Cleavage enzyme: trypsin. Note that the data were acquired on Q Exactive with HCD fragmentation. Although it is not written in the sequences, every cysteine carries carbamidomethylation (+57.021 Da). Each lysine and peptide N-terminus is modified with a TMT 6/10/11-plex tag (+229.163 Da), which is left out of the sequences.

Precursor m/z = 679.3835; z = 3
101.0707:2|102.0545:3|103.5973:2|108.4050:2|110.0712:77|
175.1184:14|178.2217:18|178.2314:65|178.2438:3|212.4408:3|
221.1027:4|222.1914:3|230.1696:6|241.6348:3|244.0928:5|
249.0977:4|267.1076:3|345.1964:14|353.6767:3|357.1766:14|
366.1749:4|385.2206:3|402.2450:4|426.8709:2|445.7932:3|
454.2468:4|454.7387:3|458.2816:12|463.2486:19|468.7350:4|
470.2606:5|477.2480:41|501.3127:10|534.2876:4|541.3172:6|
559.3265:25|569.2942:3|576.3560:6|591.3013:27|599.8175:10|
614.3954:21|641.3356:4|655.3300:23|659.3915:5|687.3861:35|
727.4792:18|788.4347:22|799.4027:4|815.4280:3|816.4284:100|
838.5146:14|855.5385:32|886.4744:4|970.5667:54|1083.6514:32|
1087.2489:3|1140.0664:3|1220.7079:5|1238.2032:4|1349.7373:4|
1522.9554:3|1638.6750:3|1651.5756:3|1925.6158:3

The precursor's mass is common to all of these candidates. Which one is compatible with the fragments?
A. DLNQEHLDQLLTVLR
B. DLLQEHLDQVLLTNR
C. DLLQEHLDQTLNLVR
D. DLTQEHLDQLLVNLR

The answer is D. b and y ions matched in the spectrum: 3 for A, 3 for B, 5 for C and 17 for D.

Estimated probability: 0.99
Marked peaks: 175.1184 -> y_1 | 402.2450 -> y_3 | 501.3127 -> y_4 | 614.3954 -> y_5 | 727.4792 -> y_6 | 855.5385 -> y_7 | 970.5667 -> y_8 | 1083.6514 -> y_9 | 1220.7079 -> y_10 | 345.1964 -> b_1 | 458.2816 -> b_2 | 559.3265 -> b_3 | 687.3861 -> b_4 | 816.4284 -> b_5 | 477.2480 -> b_6 2+ | 591.3013 -> b_8 2+ | 655.3300 -> b_9 2+ | 385.2206 -> y_3-NH3 | 838.5146 -> y_7-NH3 | 541.3172 -> b_3-H2O | 799.4027 -> b_5-NH3 | 468.7350 -> b_6-NH3 2+ | 659.3915 -> a_4 | 788.4347 -> a_5 | 244.0928 -> internal-DQ | 249.0977 -> internal-EH-H2O | 267.1076 -> internal-EH | 357.1766 -> internal-LDQ | 366.1749 -> internal-HLD | 470.2606 -> internal-LDQL | 101.0707 -> Q immonium | 102.0545 -> E immonium | 110.0712 -> H immonium | 230.1696 -> cleaved tag